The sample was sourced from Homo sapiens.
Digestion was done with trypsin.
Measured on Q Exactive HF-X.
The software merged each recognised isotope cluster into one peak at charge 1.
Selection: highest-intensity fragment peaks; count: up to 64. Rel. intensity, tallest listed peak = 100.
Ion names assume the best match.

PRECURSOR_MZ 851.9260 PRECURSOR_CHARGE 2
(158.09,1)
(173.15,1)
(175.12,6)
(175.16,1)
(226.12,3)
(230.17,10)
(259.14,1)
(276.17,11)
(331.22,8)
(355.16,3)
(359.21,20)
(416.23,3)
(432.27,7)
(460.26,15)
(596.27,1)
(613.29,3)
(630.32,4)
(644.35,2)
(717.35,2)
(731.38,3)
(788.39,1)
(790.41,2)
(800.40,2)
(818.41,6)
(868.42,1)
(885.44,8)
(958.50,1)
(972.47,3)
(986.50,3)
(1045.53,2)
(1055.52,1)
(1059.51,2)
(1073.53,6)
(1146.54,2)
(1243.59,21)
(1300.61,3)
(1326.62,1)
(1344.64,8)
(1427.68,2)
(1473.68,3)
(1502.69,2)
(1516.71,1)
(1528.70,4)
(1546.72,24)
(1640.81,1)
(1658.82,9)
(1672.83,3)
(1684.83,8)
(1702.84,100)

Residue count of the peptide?
Its length is 14 residues.

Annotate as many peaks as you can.
y1 175.12; y2 276.17; y5 630.32; y6 717.35; y7 788.39; y8 885.44; y9 972.47; y10 1059.51; y11 1146.54; y12 1243.59; y13 1344.64; b1 359.21; b2 460.26; b4 644.35; b5 731.38; b6 818.41; b8 986.50; b9 1073.53; b12 1427.68; y1-NH3 158.09; y2-NH3 259.14; y5-NH3 613.29; y8-NH3 868.42; y13-H2O 1326.62; b6-H2O 800.40; b9-H2O 1055.52; a1 331.22; a2 432.27; a6 790.41; a8 958.50; a9 1045.53; prec 1702.84; int(PQ) 226.12; int(PQE) 355.16; tag ion 230.17

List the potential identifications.
[TMT6plex]-ETPSSSPASPQETR (confident)

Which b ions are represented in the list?
b1, b2, b4, b5, b6, b8, b9 and b12.

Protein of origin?
Sorbin and SH3 domain-containing protein 1 (SORBS1, Q9BX66), residues 81 to 94.

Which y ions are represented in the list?
y1, y2, y5, y6, y7, y8, y9, y10, y11, y12 and y13.

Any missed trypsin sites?
No, none.